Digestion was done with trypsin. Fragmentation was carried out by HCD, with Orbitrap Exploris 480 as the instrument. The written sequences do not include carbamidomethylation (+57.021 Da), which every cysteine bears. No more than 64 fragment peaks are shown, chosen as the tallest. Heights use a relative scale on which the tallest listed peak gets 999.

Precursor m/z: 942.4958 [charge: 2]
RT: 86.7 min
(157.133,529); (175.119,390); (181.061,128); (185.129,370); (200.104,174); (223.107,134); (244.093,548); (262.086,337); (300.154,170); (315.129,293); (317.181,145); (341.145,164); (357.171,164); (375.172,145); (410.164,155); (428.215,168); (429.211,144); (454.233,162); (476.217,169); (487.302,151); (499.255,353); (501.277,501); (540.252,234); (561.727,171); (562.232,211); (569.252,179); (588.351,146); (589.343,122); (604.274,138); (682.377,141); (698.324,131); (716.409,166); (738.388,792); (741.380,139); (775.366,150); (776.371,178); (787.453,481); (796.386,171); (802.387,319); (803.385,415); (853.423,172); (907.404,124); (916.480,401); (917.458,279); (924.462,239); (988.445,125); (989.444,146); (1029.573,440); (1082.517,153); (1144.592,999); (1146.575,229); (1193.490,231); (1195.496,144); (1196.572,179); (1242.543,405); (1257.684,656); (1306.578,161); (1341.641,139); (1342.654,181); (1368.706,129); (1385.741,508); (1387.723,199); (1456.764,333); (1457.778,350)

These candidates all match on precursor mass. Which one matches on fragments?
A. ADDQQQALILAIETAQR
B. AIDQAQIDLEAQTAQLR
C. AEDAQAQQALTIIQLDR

(B)

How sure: 0.99
Labelled peaks:
| m/z | ion |
|---|---|
| 175.119 | y1 |
| 487.302 | y4 |
| 588.351 | y5 |
| 716.409 | y6 |
| 787.453 | y7 |
| 916.480 | y8 |
| 1029.573 | y9 |
| 1144.592 | y10 |
| 1257.684 | y11 |
| 1385.741 | y12 |
| 1456.764 | y13 |
| 185.129 | b2 |
| 300.154 | b3 |
| 428.215 | b4 |
| 499.255 | b5 |
| 1368.706 | y12-17 |
| 157.133 | a2 |
| 315.129 | internal DQA |
| 429.211 | internal QTAQ |
| 1457.778 | y13 isotope |